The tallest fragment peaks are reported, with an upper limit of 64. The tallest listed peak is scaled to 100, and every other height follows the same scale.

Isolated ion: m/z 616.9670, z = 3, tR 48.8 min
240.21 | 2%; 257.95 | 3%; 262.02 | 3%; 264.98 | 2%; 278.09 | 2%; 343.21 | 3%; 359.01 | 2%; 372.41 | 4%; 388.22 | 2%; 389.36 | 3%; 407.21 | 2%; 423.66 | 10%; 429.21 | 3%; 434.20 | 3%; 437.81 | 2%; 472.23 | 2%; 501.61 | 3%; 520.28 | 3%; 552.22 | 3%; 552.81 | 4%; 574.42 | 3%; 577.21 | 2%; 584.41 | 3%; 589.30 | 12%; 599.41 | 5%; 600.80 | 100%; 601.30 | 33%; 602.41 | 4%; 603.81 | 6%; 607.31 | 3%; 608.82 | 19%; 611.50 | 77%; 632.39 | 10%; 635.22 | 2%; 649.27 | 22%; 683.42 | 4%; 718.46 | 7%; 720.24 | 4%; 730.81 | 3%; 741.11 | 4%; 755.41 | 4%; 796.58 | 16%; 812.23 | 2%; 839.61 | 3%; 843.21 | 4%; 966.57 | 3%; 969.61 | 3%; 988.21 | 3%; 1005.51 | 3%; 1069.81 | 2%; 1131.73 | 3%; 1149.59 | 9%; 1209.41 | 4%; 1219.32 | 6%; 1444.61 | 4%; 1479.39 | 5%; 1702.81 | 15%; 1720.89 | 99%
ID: KEIYDAGPEKEAEIEK
Certainty: almost certain, 99%
Mods: none
Formula: C81H129N19O30
Precursor error: -19.5 ppm
Matched intensity: 54%
Bonds covered: 9 of 15
Taxon: Desulfonema magnum
Residues whose order the peaks leave open: I3-D5, G7-P8, A12-E15
Annotated peaks: 240.21 -> b2-H2O; 343.21 -> a3; 423.66 -> y7++; 437.81 -> b8++; 574.42 -> y15+++; 589.30 -> y5; 600.80 -> y11++; 632.39 -> b5-NH3; 649.27 -> b5; 718.46 -> y6; 720.24 -> b6; 796.58 -> y14++; 1131.73 -> b10; 1702.81 -> b15; 1720.89 -> y15

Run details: Organism(s): Desulfonema magnum str. Montpellier. Cell pellets lysed in urea/thiourea buffer, reduced, alkylated, in-solution trypsin digest (1 µg); nanoLC trap-column with 25 cm C18 column, 240 min gradient; captive spray ESI, amaZon speed ETD ion trap, positive mode, top-20 MS/MS. Protease used: trypsin. For these measurements the instrument was Bruker Daltonics amaZon series. Fragment masses are of low resolution, good to about 0.5 m/z.